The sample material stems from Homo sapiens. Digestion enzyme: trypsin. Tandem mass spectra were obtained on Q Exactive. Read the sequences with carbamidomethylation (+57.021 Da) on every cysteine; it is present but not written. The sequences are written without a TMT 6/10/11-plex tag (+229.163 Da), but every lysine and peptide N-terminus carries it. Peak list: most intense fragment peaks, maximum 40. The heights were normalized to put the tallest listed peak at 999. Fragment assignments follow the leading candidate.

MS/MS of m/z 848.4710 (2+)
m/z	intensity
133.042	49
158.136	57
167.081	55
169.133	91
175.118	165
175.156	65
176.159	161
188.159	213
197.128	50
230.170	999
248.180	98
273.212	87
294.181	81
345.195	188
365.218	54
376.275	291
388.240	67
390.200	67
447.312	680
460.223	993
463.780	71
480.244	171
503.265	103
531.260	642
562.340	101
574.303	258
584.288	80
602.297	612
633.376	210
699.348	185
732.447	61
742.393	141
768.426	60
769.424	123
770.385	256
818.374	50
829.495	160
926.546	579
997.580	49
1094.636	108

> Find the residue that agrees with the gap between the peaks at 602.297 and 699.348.
The spacing of 97.051 matches proline (P), whose residue mass is 97.053.

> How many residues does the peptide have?
13 amino acid residues.

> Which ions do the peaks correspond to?
376.275,y1
447.312,y2
562.340,y3
633.376,y4
732.447,y5
829.495,y6
926.546,y7
463.780,y7++
997.580,y8
1094.636,y9
345.195,b1
460.223,b2
531.260,b3
602.297,b4
699.348,b5
770.385,b6
584.288,b4-H2O
503.265,a3
574.303,a4
742.393,a6
169.133,int PV-CO
197.128,int PV
294.181,int PPV
365.218,int APPV
480.244,int PPVAD
230.170,cleaved tag

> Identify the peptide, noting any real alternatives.
DDAAPAPPVADAK (prob. 0.99)

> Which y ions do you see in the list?
y1, y2, y3, y4, y5, y6, y7, y8 and y9.

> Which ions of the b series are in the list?
b1, b2, b3, b4, b5 and b6.

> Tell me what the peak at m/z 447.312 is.
The peak at m/z 447.312 belongs to y2, i.e. the last 2 residues (AK), charge 1+.